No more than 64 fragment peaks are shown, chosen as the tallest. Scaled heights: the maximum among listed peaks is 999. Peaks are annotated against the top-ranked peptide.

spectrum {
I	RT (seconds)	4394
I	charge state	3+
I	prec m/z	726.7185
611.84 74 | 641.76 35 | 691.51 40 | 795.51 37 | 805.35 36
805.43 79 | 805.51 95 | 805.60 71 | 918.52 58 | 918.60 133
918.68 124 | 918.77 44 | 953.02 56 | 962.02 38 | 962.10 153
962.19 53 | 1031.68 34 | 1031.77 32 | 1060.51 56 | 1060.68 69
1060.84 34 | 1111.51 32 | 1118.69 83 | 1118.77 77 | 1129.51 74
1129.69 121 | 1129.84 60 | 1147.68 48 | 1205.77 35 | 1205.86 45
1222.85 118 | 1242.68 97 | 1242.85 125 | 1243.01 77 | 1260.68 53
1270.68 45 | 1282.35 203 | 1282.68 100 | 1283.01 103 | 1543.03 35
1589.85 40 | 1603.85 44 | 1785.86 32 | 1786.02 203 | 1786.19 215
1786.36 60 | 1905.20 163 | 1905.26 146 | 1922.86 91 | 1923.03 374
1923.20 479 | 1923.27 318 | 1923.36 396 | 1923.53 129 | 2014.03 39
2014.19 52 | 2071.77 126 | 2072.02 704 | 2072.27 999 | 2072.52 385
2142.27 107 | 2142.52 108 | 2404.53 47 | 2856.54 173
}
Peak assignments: [(1923.20, "y18"), (1786.19, "y17"), (1905.20, "y18-H2O"), (962.10, "y18²⁺"), (918.60, "y8"), (1242.85, "b12-H2O"), (1129.69, "b11-H2O"), (805.51, "y7"), (1118.69, "y10"), (1060.68, "b10"), (1260.68, "b12"), (2014.19, "b19-H2O"), (1147.68, "b11"), (1205.86, "y11"), (1589.85, "b15"), (795.51, "b15²⁺"), (1543.03, "y14"), (1031.68, "y9")]
Candidate sequences:
* [+57.0215]-VVHGGEISHSSIITDEILSK - doubtful
Observed mass: 2177.134 Da

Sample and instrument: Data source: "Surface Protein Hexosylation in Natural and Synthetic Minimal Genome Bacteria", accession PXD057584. The study covers Mycoplasmoides genitalium G37 and Mycoplasma mycoides subsp. capri str. GM12. The study tests whether the surface protein hexosylation system, which uses hexoses cleaved from exogenous oligosaccharides, is conserved in minimal-genome mycoplasmas, including the synthetic minimal bacterium JCVI-Syn3A. Membrane-enriched proteins were digested and analysed by LC-MS/MS to find hexosylated peptides and sites. Recorded for this sample: strain: JCVI-Syn3A; material: membrane-enriched cell fraction; genotype: synthetic minimal genome; medium: SP4 medium with 3 mg/mL maltose; time: stationary phase; extract: trypsin/Lys-C digest, C18 cleanup. Cleavage enzyme: trypsin. Recorded on LTQ Orbitrap Velos Pro. The fragment scans are low resolution (about ±0.5 m/z).